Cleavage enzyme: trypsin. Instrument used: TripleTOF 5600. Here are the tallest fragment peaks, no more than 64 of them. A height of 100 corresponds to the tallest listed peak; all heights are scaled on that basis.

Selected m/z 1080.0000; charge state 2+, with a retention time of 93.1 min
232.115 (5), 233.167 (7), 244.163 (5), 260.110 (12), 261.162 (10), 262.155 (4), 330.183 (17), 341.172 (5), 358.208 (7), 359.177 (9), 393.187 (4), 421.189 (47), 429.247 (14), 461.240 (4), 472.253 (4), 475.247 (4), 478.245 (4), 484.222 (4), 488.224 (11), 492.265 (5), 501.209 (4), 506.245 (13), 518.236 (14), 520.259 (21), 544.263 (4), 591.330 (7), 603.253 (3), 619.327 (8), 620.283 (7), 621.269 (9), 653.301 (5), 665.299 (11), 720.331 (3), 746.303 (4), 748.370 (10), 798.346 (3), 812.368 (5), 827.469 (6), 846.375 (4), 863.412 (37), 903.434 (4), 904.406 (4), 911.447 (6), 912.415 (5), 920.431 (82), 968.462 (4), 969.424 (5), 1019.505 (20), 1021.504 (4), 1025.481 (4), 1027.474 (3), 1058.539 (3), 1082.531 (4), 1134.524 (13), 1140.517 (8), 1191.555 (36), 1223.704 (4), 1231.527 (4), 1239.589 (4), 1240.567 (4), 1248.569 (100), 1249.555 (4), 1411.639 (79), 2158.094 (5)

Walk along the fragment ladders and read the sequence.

Converting the precursor at m/z 1080.0000 (2+) to neutral mass gives 2157.985 Da.

y ions in order from the C-terminus, measured from water plus a proton (19.018):
y2 244.163: +225.145 = a gap consistent with K + P
y3 358.208: +114.045 = N
y4 518.236: +160.028 = C(+57.02)
y5 665.299: +147.063 = F
y7 863.412: +198.113 = a gap consistent with P + T
y8 920.431: +57.019 = G
y9 1019.505: +99.074 = V
y10 1134.524: +115.019 = D
y11 1191.555: +57.031 = G
y12 1248.569: +57.014 = G
y13 1411.639: +163.070 = Y
Last y ion to whole peptide (MH+): 747.35 = residues left unassigned

b ladder as read from the N-terminus, with a proton (1.007) as the base:
b2 261.162: +260.155 = a gap consistent with F + L/I
b3 421.189: +160.027 = C(+57.02)
b4 520.259: +99.070 = V
b5 619.327: +99.068 = V
b6 748.370: +129.043 = E
b7 911.447: +163.077 = Y
b8 968.462: +57.015 = G
b9 1025.481: +57.019 = G
b10 1140.517: +115.036 = D
b11 1239.589: +99.072 = V

The steps fix [260.155]C[Carbamidomethyl]VVEYGGDVG[198.113]FC[Carbamidomethyl]N[225.145], where a mass stands for residues that they leave open.

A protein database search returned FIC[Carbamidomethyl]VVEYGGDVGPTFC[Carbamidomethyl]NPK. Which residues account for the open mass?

FI accounts for the 260.155 gap (calc. 260.152).
PT accounts for the 198.113 gap (calc. 198.100).
PK accounts for the 225.145 gap (calc. 225.148).
Whole peptide: calculated 2157.986 Da, measured 2157.985.

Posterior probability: 99%
What each peak is: 233.17 = a2, 244.16 = y2, 261.16 = b2, 358.21 = y3, 359.18 = int(C[Carbamidomethyl]VV), 421.19 = b3, 492.27 = a4, 501.21 = y4-NH3, 518.24 = y4, 520.26 = b4, 591.33 = a5, 619.33 = b5, 665.30 = y5, 748.37 = b6, 846.38 = y7-NH3, 863.41 = y7, 911.45 = b7, 920.43 = y8, 968.46 = b8, 1019.51 = y9, 1025.48 = b9, 1134.52 = y10, 1140.52 = b10, 1191.56 = y11, 1231.53 = y12-NH3, 1239.59 = b11, 1248.57 = y12, 1411.64 = y13